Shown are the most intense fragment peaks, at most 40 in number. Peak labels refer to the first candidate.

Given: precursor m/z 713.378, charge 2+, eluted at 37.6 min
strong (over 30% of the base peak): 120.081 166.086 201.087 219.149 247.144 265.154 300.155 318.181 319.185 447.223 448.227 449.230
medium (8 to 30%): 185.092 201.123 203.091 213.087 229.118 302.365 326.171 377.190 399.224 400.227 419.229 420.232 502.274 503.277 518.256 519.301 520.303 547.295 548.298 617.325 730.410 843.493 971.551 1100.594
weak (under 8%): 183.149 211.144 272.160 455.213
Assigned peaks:
447.223	y4
730.410	y7
617.325	y6
1100.594	y10
971.551	y9
399.224	int. IVAD
326.171	b3
213.087	b2
518.256	y5
843.493	y8
185.092	a2
455.213	b4
Candidates: {"DPLEQLIVADGQK": "90%"}
Formula: C62H104N16O22
Calculated monoisotopic mass: 1424.7511 Da
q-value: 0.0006
Protein match: Outer-membrane lipoprotein carrier protein (lolA, Q5X4E7)
Position in protein: 71-83
Protein's organism: Legionella pneumophila
Residues the ladder does not order: D1-P2, D10-K13

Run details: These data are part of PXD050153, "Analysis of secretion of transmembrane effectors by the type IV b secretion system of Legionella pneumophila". The sample derives from Legionella pneumophila. The protein sample was treated with trypsin for digestion. Acquired on Q Exactive with HCD.